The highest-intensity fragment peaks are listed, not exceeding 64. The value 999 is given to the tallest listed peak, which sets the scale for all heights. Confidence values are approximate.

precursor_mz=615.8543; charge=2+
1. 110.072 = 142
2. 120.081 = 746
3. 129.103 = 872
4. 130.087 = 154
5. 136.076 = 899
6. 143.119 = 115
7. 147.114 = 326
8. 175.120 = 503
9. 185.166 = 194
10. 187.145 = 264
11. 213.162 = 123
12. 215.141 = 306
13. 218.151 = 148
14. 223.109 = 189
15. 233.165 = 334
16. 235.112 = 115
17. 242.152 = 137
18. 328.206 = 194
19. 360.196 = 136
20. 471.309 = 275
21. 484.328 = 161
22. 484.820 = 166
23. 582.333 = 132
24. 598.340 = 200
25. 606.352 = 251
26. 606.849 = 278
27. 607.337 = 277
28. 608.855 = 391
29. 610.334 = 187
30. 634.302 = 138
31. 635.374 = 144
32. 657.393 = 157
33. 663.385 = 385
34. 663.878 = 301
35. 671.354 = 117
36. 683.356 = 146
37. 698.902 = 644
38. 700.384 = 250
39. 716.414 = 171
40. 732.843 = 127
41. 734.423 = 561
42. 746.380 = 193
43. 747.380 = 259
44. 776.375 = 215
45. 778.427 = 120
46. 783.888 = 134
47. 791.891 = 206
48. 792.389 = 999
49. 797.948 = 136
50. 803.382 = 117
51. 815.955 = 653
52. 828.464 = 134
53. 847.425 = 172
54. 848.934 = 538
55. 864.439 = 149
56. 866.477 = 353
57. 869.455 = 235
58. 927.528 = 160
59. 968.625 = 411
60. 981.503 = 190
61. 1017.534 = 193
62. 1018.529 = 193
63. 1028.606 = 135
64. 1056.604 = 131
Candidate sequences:
1) FRVTGGEPLVR	high
PTMs: none
Monoisotopic mass: 1229.6881 Da
Mass error: +4.9 ppm
Explained intensity: 15%
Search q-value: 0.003
Protein: GTP 3',8-cyclase (moaA, A0A8S0X4F2)
Position in protein: 62-72
Taxon: Acididesulfobacillus acetoxydans
Marked peaks:
imm. F: 120.081
y1: 175.120
y4: 484.328
parent-18^2: 606.849
parent-17^2: 607.337
b7: 747.380
y8: 828.464
y9: 927.528
b10: 1056.604

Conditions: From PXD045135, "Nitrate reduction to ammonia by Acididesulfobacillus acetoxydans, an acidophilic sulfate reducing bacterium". The sample was obtained from Acididesulfobacillus acetoxydans. The sample: strain: DSM 29876; material: cells; medium: anoxic basal medium with glycerol and yeast extract; time: mid-exponential phase; treatment: sulfate as electron acceptor (20 mM sulfate). Enzymatic digestion was performed using trypsin. Instrument: Orbitrap Exploris 480 (fragmentation by HCD).